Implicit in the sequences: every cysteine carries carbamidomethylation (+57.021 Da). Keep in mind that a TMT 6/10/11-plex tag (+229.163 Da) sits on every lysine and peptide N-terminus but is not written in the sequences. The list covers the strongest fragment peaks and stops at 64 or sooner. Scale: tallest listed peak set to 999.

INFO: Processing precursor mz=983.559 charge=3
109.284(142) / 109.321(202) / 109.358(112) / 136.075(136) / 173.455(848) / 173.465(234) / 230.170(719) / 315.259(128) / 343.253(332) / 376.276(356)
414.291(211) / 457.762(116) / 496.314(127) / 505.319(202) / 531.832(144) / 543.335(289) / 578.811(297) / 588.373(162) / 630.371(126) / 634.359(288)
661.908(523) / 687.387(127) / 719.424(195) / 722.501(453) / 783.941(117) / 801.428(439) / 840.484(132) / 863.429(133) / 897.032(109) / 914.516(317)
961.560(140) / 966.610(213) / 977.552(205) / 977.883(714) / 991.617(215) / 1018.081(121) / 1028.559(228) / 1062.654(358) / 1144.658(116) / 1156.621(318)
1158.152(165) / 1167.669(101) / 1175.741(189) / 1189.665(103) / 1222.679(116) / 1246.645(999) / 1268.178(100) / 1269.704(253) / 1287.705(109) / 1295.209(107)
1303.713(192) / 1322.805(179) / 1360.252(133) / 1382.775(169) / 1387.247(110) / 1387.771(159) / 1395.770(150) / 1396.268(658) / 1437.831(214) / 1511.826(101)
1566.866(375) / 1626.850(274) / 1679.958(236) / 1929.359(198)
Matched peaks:
376.276 y1
505.319 y2
634.359 y3
991.617 y4
496.314 y4²⁺
1062.654 y5
531.832 y5²⁺
1175.741 y6
588.373 y6²⁺
1322.805 y7
661.908 y7²⁺
1437.831 y8
719.424 y8²⁺
1566.866 y9
783.941 y9²⁺
1679.958 y10
840.484 y10²⁺
897.032 y11²⁺
1018.081 y13²⁺
1268.178 y18²⁺
1303.713 y19²⁺
343.253 b1
414.291 b2
543.335 b3
630.371 b4
687.387 b5
801.428 b6
914.516 b7
1028.559 b8
1156.621 b9
1269.704 b10
1382.775 b11
1511.826 b12
1626.850 b13
1158.152 b17²⁺
1222.679 b18²⁺
1295.209 y19-NH3²⁺
315.259 a1
977.552 parent-H2O³⁺
977.883 parent-NH3³⁺
230.170 cleaved tag
ID: LAESGNLNQLIEDFLAKEEK
Estimated confidence: 99%
Modified residues: only the fixed ones | Explained intensity: 63% | Backbone bonds with an ion: 19 of 19 | Species: Homo sapiens | Order not fixed by the main ion series: none

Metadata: The sample originates from Homo sapiens. Recorded for this sample: material: sperm from semen; clinical group: normal. The peptides result from digestion with trypsin. The fragmentation method was HCD, and the measurements were made on Orbitrap Fusion.